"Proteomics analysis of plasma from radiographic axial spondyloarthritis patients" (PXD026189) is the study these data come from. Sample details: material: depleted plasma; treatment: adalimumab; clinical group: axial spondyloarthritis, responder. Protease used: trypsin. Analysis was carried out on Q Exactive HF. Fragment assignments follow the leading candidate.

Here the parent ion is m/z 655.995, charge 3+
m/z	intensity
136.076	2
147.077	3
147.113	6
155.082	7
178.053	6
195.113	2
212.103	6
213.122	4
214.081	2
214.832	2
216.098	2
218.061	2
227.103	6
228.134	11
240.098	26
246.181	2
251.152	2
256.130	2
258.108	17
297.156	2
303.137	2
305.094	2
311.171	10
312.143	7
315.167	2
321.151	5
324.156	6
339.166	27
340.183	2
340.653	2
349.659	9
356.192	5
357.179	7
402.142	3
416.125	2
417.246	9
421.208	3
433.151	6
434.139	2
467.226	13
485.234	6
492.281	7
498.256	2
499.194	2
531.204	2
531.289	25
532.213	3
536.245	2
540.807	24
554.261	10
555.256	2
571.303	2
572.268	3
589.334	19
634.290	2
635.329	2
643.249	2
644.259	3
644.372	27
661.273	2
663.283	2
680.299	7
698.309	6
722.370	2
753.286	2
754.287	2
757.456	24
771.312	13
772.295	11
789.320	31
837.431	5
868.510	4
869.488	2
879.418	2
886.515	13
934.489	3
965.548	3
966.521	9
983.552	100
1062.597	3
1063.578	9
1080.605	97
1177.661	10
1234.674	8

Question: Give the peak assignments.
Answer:
y1	147.113
y2	246.181
y4	417.246
y5	531.289
y6	644.372
y7	757.456
y9	983.552
y9^2	492.281
y10	1080.605
y10^2	540.807
y11	1177.661
y11^2	589.334
y12	1234.674
b2	258.108
b3	357.179
b4	485.234
b5	572.268
b7	789.320
y9-H2O	965.548
y9-NH3	966.521
y10-H2O	1062.597
y10-NH3	1063.578
b2-H2O	240.098
b3-H2O	339.166
b4-H2O	467.226
b5-H2O	554.261
b7-H2O	771.312
b7-NH3	772.295
int(GP)	155.082
int(PP)	195.113
int(QS)	216.098
int(C[Carbamidomethyl]G)	218.061
int(PE)	227.103
int(QV)	228.134
int(VQS-H2O)	297.156
int(SC[Carbamidomethyl]G)	305.094
int(VQS)	315.167
int(PPE)	324.156
int(QVQ)	356.192
int(SC[Carbamidomethyl]GP)	402.142
int(PPPE)	421.208
int(QSC[Carbamidomethyl]G)	433.151

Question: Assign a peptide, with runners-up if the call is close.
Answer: EQVQSC[Carbamidomethyl]GPPPELLNGNVK, high

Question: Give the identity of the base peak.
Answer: At m/z 983.552 the ion is y9, which denotes the last 9 residues (PELLNGNVK), charge 1+.